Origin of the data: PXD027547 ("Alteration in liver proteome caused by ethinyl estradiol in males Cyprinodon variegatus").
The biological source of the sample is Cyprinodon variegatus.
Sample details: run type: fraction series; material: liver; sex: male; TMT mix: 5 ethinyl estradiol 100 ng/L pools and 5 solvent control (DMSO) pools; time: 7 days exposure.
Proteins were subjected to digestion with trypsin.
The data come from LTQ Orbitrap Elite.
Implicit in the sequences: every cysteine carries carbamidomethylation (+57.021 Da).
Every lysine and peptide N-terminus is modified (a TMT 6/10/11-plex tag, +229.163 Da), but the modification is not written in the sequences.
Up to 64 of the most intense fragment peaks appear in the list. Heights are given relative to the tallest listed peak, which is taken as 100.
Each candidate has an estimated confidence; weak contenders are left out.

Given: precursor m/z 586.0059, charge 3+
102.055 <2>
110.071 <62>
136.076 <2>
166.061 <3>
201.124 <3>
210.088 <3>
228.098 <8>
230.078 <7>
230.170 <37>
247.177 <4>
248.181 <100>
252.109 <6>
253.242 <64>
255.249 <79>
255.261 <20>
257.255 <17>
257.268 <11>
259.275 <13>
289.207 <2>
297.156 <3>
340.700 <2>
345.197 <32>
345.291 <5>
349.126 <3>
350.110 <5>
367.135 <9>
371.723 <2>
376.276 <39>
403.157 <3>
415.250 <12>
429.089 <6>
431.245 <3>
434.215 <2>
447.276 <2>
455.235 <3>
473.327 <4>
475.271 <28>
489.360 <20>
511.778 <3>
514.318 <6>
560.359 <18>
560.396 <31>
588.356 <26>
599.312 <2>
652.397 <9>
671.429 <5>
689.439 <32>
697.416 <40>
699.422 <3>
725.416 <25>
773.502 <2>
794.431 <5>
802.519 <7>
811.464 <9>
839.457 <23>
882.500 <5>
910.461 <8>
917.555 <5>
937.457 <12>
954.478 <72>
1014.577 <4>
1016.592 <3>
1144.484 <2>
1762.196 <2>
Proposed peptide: unassigned
Precursor neutral mass: 1754.996 Da